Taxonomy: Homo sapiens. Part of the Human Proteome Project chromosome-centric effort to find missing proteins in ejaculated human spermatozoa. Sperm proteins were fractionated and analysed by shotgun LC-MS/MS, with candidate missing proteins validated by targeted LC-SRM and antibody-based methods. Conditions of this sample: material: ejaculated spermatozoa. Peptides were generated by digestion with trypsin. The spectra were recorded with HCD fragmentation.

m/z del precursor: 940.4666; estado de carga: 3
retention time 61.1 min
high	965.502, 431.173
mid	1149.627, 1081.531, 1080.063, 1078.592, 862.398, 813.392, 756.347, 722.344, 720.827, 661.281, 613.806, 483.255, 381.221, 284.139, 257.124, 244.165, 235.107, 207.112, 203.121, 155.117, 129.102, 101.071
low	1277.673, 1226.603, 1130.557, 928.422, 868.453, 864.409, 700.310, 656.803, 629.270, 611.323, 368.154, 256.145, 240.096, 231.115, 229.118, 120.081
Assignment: VMPWM[Oxidation]PTALDQQQQALPGTVTEHPK
Match confidence: probable
Formula: C124H195N33O38S2
Error: -0.1 ppm
Cleavages seen: 10 of 24
Measured neutral mass: 2818.378 Da
Residues the ladder does not order: V1-M2, P3-M5, P6-Q13, G18-V20, T21-E22, P24-K25
Ions assigned:
ion	m/z
y2	244.165
y3	381.221
y5	611.323
y8	868.453
y9	965.502
y9++	483.255
y10	1078.592
y11	1149.627
y12	1277.673
y20++	1080.063
b2	231.115
b5	661.281
y1-H2O	129.102
a2	203.121
int(LD)	229.118
int(PW-CO)	256.145
int(QQ)	257.124
int(PW)	284.139
int(TEH)	368.154
int(PWM[Oxidation])	431.173
int(PWM[Oxidation]PT)	629.270
int(PWM[Oxidation]PTA)	700.310
imm(Q)	101.071